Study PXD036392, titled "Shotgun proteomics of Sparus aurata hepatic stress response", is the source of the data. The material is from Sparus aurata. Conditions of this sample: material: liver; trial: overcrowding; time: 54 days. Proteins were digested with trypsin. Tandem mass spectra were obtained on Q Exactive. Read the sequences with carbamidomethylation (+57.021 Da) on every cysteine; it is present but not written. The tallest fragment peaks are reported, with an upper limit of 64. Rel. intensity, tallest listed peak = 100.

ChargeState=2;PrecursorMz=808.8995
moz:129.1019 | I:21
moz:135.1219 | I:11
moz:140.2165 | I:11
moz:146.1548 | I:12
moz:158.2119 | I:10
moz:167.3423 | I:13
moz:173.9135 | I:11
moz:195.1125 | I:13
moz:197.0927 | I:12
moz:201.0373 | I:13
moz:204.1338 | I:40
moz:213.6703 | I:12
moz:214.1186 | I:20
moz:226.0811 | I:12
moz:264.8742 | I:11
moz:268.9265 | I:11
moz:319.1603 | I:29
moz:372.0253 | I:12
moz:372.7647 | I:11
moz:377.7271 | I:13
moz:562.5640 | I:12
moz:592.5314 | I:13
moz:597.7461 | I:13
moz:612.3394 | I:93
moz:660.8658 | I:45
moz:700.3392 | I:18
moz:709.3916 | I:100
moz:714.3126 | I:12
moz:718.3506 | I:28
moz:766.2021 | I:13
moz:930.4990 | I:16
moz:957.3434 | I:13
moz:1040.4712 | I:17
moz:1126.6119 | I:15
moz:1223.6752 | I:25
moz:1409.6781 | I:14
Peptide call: VNEQESLVHYVN[Deamidated]GK
Confidence in the match: good
Modifications: deamidation on N12
Calculated mass: 1615.7842 Da
Error: +0.2 ppm
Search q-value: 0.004
Neutral mass: 1615.784 Da
Residues whose order the peaks leave open: V1-N2, E3-S6, L7-V8, H9-V11, G13-K14
Annotated peaks:
129.1019: y1-H2O
197.0927: b2-NH3
204.1338: y2
214.1186: b2
319.1603: y3
718.3506: y6
930.4990: y8